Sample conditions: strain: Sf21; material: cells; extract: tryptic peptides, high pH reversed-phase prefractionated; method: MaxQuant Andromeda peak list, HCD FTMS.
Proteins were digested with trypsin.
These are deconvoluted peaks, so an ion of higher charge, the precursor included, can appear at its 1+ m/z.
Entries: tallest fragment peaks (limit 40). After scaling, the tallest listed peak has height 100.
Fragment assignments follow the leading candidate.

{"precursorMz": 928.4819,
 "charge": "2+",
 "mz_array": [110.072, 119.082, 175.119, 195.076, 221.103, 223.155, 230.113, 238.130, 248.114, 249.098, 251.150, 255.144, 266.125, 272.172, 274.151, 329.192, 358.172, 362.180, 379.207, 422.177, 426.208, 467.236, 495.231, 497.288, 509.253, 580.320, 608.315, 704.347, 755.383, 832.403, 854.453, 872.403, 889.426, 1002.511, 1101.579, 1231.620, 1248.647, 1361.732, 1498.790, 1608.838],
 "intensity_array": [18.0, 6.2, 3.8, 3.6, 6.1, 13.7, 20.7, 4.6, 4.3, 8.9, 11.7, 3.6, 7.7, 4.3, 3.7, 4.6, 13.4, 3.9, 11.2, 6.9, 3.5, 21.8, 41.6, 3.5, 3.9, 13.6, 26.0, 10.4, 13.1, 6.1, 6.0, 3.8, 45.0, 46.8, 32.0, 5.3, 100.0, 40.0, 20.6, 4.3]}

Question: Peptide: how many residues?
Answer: Number of residues: 17.

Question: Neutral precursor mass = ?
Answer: 1854.949 Da, found by subtracting 1.00728 from the m/z and multiplying the difference by 2.

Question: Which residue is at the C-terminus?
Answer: Arginine, symbol R.

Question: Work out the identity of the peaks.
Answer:
110.072 imm. H
175.119 y1
223.155 int(HI-CO)
230.113 b2
238.130 int(QH-CO)
251.150 int(HI)
255.144 y2-NH3
266.125 int(QH)
272.172 y2
329.192 y3
358.172 b3
379.207 int(QHI)
426.208 y4-NH3
467.236 a4
495.231 b4
497.288 int(HIFV)
580.320 a5
608.315 b5
704.347 y7
755.383 b6
832.403 y8
854.453 b7
872.403 y9-NH3
889.426 y9
1002.511 y10
1101.579 y11
1231.620 y12-NH3
1248.647 y12
1361.732 y13
1498.790 y14

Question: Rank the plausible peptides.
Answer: TQQHIFVLGQGGFNGPR - 99%

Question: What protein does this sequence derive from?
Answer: Peroxisomal multifunctional enzyme type 2 (LOC118265656, A0A9R0CZG3, Spodoptera frugiperda), residues 440 to 456 (shared; other genes: 1).

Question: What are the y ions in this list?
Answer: y1, y2, y3, y7, y8, y9, y10, y11, y12, y13 and y14.

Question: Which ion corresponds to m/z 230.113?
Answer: m/z: 230.113 | Ion: b2 | Description: the first 2 residues (TQ), charge 1+